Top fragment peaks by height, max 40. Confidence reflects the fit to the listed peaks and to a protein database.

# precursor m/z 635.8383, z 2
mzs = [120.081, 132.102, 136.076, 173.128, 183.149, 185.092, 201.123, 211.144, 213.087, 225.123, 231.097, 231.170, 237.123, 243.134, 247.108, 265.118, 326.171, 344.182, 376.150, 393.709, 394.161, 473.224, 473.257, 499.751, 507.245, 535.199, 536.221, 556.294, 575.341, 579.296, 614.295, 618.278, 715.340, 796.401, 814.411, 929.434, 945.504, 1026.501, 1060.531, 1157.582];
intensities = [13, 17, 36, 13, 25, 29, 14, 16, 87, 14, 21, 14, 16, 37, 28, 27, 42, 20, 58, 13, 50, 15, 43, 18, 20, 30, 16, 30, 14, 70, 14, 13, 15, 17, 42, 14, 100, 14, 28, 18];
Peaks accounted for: 132.102 y1, 231.170 y2, 575.341 y5, 945.504 y8, 473.257 y8^2+, 1060.531 y9, 1157.582 y10, 579.296 y10^2+, 211.144 b2, 326.171 b3, 183.149 a2, 614.295 PSWKD internal, 715.340 PSWKDT internal
Peptide: IPDPSWKDTVL
Confidence: 0.99
Mods: none; Theoretical neutral mass: 1269.6605 Da; Mass error: +1.2 ppm; Explained intensity: 37%; Backbone bonds with an ion: 6 of 10; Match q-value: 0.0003; From protein: D-amino-acid oxidase (DAO, P14920); Position in protein: 102-112; Protein's organism: Homo sapiens; Order not shown by the fragments: P4-W6, K7-T9

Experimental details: Taxonomy: Homo sapiens. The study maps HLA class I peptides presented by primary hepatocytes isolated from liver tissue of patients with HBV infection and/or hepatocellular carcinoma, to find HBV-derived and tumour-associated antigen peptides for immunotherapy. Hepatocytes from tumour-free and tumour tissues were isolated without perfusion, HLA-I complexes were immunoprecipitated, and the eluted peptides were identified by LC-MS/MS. Recorded for this sample: extract: HLA-I bound peptides (immunoprecipitation). Protease treatment was omitted before the peptides were measured. Fragment spectra were generated by HCD and measured on Orbitrap Fusion Lumos.